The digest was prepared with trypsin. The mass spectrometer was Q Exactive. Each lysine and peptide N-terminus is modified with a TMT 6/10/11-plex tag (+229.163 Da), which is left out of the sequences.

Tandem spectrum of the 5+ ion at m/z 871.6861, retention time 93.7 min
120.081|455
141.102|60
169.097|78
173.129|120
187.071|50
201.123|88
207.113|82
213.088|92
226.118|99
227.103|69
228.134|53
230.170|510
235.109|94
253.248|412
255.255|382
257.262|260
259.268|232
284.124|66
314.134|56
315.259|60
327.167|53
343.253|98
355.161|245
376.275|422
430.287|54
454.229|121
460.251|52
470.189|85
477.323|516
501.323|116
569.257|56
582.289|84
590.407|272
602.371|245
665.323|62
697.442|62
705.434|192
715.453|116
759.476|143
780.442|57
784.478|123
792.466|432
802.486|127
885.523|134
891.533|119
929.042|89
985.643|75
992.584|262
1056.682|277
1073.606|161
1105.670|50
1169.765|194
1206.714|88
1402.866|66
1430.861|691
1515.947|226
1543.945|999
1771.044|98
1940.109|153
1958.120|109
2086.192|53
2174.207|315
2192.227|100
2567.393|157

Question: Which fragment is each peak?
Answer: [(376.28, "y(1)"), (477.32, "y(2)"), (590.41, "y(3)"), (705.43, "y(4)"), (792.47, "y(5)"), (891.53, "y(6)"), (992.58, "y(7)"), (1105.67, "y(8)"), (1206.71, "y(9)"), (343.25, "b(1)"), (430.29, "b(2)"), (501.32, "b(3)"), (602.37, "b(4)"), (715.45, "b(5)"), (802.49, "b(6)"), (1073.61, "b(9)"), (1430.86, "b(10)"), (1543.95, "b(11)"), (885.52, "b(13)^2"), (929.04, "b(14)^2"), (1958.12, "b(15)"), (2192.23, "b(17)"), (2567.39, "b(20)"), (697.44, "b(5)-18"), (784.48, "b(6)-18"), (1940.11, "b(15)-18"), (2174.21, "b(17)-18"), (315.26, "a(1)"), (1402.87, "a(10)"), (1515.95, "a(11)"), (141.10, "internal PA-28"), (169.10, "internal PA"), (173.13, "internal IS-28"), (187.07, "internal GE"), (201.12, "internal IS"), (207.11, "internal FS-28"), (213.09, "internal DP"), (226.12, "internal PAG"), (227.10, "internal PE"), (228.13, "internal VQ"), (235.11, "internal FS"), (284.12, "internal DPA"), (314.13, "internal PES"), (355.16, "internal PAGE"), (454.23, "internal PAGEV"), (582.29, "internal PAGEVQ"), (120.08, "imm. F"), (230.17, "whole tag")]

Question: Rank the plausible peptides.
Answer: ISATISVGDKLPESTFSFLDPAGEVQTITVSDLTK, probability 0.99

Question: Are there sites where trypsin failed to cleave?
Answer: 1: after K10.

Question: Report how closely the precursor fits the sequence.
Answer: +2.9 ppm, based on a calculated m/z of 871.6836.

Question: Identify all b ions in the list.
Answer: b1, b2, b3, b4, b5, b6, b9, b10, b11, b13, b14, b15, b17 and b20.

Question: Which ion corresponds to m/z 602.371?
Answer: The signal at m/z 602.371 corresponds to b(4), namely the first 4 residues (ISAT), charge 1+.